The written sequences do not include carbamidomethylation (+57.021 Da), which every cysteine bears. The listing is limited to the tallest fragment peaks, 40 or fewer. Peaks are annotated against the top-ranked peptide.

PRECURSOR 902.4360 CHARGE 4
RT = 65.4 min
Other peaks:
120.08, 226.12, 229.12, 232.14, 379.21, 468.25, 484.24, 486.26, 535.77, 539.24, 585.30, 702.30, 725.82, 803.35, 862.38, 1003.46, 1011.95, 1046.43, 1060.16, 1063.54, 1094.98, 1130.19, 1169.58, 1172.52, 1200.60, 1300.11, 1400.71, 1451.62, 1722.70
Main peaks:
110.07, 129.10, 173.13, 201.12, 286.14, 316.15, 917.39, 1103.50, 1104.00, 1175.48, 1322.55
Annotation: imm. H at 110.07; imm. F at 120.08; a_2 at 173.13; b_2 at 201.12; DL internal at 229.12; y_2 at 232.14; DLG internal at 286.14; b_3 at 316.15; y_3 at 379.21; b_5-H2O at 468.25; PSLAD internal at 484.24; b_5 at 486.26; y_4 at 539.24; y_5 at 702.30; y_11++ at 725.82; y_6 at 803.35; y_7 at 917.39; y_8 at 1046.43; y_19-NH3++ at 1094.98; y_19++ at 1103.50; y_19++ 13C at 1104.00; y_9 at 1175.48; y_10 at 1322.55
Proposed peptide: TVDLGLTGNHGVVHPSLADSANKFEENTYCFGR picked at isotope +1
Match confidence: 55%
Next best: TVDLGLTGNHGVVHPSLADSAN[Deamidated]KFEENTYCFGR 30%
Either deamidation, or the instrument picked a heavier isotope.

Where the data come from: Biological source: Homo sapiens. The peptides come from proteins digested with trypsin. Which fragmentation method? HCD.